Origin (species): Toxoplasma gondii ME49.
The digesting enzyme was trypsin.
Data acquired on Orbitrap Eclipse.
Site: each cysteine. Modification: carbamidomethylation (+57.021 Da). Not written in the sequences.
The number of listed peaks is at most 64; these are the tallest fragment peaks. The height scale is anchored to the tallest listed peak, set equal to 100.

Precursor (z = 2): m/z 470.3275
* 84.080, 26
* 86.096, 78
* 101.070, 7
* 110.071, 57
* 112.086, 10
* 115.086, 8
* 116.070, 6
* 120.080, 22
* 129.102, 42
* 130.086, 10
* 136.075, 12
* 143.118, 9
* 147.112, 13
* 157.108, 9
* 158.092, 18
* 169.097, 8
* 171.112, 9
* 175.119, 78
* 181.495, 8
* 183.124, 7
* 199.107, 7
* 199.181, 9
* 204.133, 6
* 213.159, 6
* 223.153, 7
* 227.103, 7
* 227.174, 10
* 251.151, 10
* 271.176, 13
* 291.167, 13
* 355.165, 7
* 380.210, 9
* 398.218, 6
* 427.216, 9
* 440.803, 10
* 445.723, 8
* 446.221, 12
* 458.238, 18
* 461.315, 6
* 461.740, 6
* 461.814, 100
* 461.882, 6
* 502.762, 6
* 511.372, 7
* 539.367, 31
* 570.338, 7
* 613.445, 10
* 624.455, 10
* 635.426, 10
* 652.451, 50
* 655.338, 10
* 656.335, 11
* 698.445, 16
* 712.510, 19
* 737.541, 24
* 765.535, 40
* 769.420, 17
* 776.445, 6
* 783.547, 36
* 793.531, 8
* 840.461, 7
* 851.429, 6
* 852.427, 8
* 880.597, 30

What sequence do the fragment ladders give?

The neutral mass is 938.640 Da for the 2+ precursor at m/z 470.3275.

y ions read from the C-terminal end; the starting point is water plus a proton (19.018):
y1 175.119: +156.101 = R
y ion 613.445: +438.326 = a gap, left open
y ion 712.510: +99.065 = V
y ion 783.547: +71.037 = A
From the final y ion to the full peptide (MH+): 156.10 = R

b series, N-terminal end first, starting from the mass of a proton (1.007):
b ion 539.367: +538.360 = a gap, left open
b ion 652.451: +113.084 = L/I
b ion 765.535: +113.084 = L/I
How far from the last b ion to MH+ minus water? 156.10 = R

Joining the ladders at b 539.367 and y 613.445: 212.16 = a mass that would fit L/I + V

From these steps alone: RAV[212.16]LLR. L is written for L/I.

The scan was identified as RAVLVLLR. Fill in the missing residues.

- LV: calculated 212.152, observed 212.16
Whole peptide: calculated 938.639 Da, measured 938.640.

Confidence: very strong
Labelled peaks:
461.814 → precursor-NH3++
175.119 → y1+
86.096 → immonium L/I
652.451 → b6+
765.535 → b7+
783.547 → y7+
539.367 → b5+
737.541 → a7+
712.510 → y6+
158.092 → y1-NH3+
271.176 → y2-NH3+
624.455 → a6+
613.445 → y5+
227.174 → int LL
112.086 → immonium R-NH3
635.426 → b6-NH3+
199.181 → int LL-CO
143.118 → int AV-CO
157.108 → y1-H2O+
171.112 → int AV
511.372 → a5+
213.159 → int VL